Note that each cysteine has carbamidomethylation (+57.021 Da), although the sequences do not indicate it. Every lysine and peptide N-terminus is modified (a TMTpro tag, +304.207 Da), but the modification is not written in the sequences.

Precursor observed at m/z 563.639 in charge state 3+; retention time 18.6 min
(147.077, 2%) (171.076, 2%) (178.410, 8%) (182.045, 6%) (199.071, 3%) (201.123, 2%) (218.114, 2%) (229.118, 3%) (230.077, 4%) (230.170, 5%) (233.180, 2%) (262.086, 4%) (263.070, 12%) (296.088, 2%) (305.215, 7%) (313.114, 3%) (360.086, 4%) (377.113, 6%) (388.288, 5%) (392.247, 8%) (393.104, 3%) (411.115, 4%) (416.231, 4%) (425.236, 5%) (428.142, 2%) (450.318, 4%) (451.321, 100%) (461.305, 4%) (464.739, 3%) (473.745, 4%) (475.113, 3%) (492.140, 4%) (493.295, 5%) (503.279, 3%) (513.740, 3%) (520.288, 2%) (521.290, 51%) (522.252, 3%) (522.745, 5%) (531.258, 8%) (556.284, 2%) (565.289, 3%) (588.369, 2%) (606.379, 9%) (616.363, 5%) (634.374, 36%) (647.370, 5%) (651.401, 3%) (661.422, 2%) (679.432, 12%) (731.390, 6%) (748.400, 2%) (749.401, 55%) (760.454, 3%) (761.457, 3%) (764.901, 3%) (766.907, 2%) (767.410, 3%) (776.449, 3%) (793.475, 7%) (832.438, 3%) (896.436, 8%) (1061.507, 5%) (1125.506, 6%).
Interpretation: SEIDM(ox)NDIK (99%)
Mods: oxidation on M5 | Chemical formula: C59[13C]14H123N13[15N]4O25S | Cleavages seen: 8 of 8 | Protein's organism: Homo sapiens | Order not fixed by the main ion series: none
Assigned peaks: y(1) (451.32); y(3) (679.43); y(4) (793.48); b(1) (392.25); b(2) (521.29); b(3) (634.37); b(4) (749.40); b(5) (896.44); b(7) (1125.51); y(3)-H2O (661.42); y(4)-NH3 (776.45); b(2)-H2O (503.28); b(3)-H2O (616.36); b(4)-H2O (731.39); b(5)-CH4SO (832.44); b(7)-CH4SO (1061.51); a(2) (493.30); a(3) (606.38); internal ID-CO (201.12); internal ID (229.12); internal ND (230.08); internal M(ox)N (262.09); internal DM(ox) (263.07); internal DM(ox)N (377.11); internal DM(ox)ND (492.14); cleaved tag (305.22)

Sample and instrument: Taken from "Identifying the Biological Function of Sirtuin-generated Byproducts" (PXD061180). The material is from Homo sapiens. Conditions of this sample: strain: HCT116; material: cell lysate; extract: soluble fraction after 48-58 °C heat gradient; multiplexed treatments: water control, O-acetyl-ADP-ribose, ADP-ribose, nicotinamide, NAD, AMP (1 mM each). Proteolysis: trypsin. Precursors were fragmented using HCD; instrument: Orbitrap Fusion Lumos.